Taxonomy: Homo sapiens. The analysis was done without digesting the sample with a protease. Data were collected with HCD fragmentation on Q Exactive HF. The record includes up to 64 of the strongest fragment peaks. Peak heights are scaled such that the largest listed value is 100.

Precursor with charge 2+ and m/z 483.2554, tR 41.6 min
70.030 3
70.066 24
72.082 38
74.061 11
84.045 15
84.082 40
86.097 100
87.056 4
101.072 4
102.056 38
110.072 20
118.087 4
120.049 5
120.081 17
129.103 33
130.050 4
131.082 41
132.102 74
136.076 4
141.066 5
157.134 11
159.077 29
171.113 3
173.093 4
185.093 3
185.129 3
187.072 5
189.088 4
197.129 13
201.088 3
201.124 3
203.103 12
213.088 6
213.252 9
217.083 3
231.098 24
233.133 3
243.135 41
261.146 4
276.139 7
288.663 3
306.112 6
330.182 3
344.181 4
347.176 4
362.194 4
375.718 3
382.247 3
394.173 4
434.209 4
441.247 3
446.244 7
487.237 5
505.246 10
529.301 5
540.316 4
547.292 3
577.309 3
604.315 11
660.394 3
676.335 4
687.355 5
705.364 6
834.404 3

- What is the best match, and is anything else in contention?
  1) SAM[+15.9949]KAVTEL [99%]

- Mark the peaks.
  72.082 imm. V | 74.061 imm. T | 84.045 imm. E-H2O | 84.082 imm. K-NH3 | 86.097 imm. L/I | 102.056 imm. E | 131.082 a2 | 132.102 y1 | 141.066 b2-H2O | 159.077 b2 | 171.113 internal AV | 201.124 internal VT | 203.103 internal TE-CO | 213.088 internal TE-H2O | 231.098 internal TE | 243.135 y2-H2O | 261.146 y2 | 276.139 internal M[+15.9949]K | 306.112 b3 | 344.181 y3-H2O | 347.176 internal AM[+15.9949]K | 362.194 y3 | 434.209 b4 | 441.247 b5-CH4SO | 446.244 internal M[+15.9949]KAV | 487.237 b5-H2O | 505.246 b5 | 540.316 b6-CH4SO | 604.315 b6 | 660.394 y6 | 687.355 b7-H2O | 705.364 b7 | 834.404 b8

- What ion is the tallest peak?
  You are looking at imm. L/I at m/z 86.097, which corresponds to the immonium ion of leucine or isoleucine.